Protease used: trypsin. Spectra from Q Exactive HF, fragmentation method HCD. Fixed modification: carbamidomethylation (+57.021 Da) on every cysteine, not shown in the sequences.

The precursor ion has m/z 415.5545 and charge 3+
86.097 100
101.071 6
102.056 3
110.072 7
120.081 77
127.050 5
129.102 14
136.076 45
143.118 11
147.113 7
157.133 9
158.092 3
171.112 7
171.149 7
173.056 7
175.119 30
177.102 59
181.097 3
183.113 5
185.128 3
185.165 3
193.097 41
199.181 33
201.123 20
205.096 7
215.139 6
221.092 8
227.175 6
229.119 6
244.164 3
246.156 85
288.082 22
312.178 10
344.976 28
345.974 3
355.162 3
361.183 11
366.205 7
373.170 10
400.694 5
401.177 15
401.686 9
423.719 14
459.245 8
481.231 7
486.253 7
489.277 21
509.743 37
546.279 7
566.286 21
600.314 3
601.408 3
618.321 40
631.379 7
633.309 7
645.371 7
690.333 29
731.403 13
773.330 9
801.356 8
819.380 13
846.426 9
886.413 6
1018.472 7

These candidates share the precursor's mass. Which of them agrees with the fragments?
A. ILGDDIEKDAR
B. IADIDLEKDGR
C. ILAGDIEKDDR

Option A. The b and y ions that match come to 15 for A, 3 for B and 5 for C.

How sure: 99%
Fragment matches: y1 175.119 | y2 246.156 | y3 361.183 | y3(2+) 181.097 | y4 489.277 | y5 618.321 | y6 731.403 | y6(2+) 366.205 | y7 846.426 | y7(2+) 423.719 | y8(2+) 481.231 | y9 1018.472 | y9(2+) 509.743 | y10(2+) 566.286 | b2 227.175 | y1-NH3 158.092 | y5-H2O 600.314 | a2 199.181 | LG-CO internal 143.118 | LG internal 171.112 | GD internal 173.056 | DI-CO internal 201.123 | DI internal 229.119 | GDD internal 288.082 | EKD-H2O internal 355.162 | EKD internal 373.170 | DIEK internal 486.253 | immonium L/I 86.097 | immonium E 102.056
Probable second peptide in the scan: GFGYEGSSFHR/3 at m/z 415.19, with b2 205.096 | y2 312.178 | y3 459.245 | y4 546.279 | y5 633.309 | y6 690.333